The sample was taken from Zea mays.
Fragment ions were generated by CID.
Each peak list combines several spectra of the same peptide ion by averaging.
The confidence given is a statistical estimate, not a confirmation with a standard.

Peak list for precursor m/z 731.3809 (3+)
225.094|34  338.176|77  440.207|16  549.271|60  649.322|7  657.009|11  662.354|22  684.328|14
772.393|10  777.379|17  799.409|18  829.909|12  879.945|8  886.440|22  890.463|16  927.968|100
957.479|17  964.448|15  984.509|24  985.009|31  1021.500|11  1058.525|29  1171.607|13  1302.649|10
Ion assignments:
927.968 → y17²⁺
338.176 → b3
549.271 → y4
225.094 → b2
985.009 → y18²⁺+i
1058.525 → y9
984.509 → y18²⁺
662.354 → y5
886.440 → y7
799.409 → y6
957.479 → y8
777.379 → b8
890.463 → b9
440.207 → int PVDGA
1171.607 → y10
829.909 → y15²⁺
1021.500 → b10
772.393 → y14²⁺
1302.649 → y11
649.322 → b6
Likeliest peptide: SHLPVDGAIMITASHLPYNR, 0.99
PTMs: none; Chemical formula: C97H154N28O28S; Backbone bonds with an ion: 13 of 19